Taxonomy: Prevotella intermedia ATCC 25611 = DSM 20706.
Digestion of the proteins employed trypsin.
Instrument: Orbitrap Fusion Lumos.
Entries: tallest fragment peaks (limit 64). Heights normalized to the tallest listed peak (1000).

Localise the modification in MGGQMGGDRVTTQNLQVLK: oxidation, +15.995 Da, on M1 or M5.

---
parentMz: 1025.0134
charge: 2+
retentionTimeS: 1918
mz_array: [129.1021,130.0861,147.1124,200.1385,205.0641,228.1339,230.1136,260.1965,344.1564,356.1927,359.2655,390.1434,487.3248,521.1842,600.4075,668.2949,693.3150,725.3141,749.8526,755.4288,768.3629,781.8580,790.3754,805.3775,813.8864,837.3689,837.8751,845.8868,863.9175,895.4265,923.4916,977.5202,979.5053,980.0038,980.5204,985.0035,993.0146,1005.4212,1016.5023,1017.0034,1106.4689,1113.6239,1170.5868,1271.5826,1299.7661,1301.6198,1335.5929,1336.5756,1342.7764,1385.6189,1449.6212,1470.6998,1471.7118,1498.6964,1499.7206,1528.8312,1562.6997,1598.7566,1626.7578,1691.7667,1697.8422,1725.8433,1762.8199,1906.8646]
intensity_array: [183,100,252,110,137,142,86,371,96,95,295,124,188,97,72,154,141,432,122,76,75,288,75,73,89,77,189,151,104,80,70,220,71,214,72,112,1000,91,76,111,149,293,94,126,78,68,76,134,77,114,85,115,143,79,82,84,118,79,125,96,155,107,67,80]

Localized to M1: M(ox)GGQMGGDRVTTQNLQVLK. A fit to b2 at 205.0641 and b4 at 390.1434 is obtained with M1 and not with M5.

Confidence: high
Fragment matches: 147.1124: y1 | 260.1965: y2 | 359.2655: y3 | 487.3248: y4 | 600.4075: y5 | 1299.7661: y11 | 1528.8312: y14 | 205.0641: b2 | 390.1434: b4 | 521.1842: b5 | 1005.4212: b10 | 1106.4689: b11 | 1335.5929: b13 | 668.2949: b13++ | 1449.6212: b14 | 725.3141: b14++ | 1562.6997: b15 | 781.8580: b15++ | 845.8868: b16++ | 895.4265: b17++ | 129.1021: y1-H2O | 130.0861: y1-NH3 | 1271.5826: b13-CH4SO | 1385.6189: b14-CH4SO | 1498.6964: b15-CH4SO | 1626.7578: b16-CH4SO | 837.3689: b16-NH3++ | 1725.8433: b17-CH4SO | 993.0146: prec-CH4SO++ | 1016.5023: prec-NH3++ | 344.1564: internal-TQN | 356.1927: internal-QNL | 1017.0034: prec-NH3++ iso1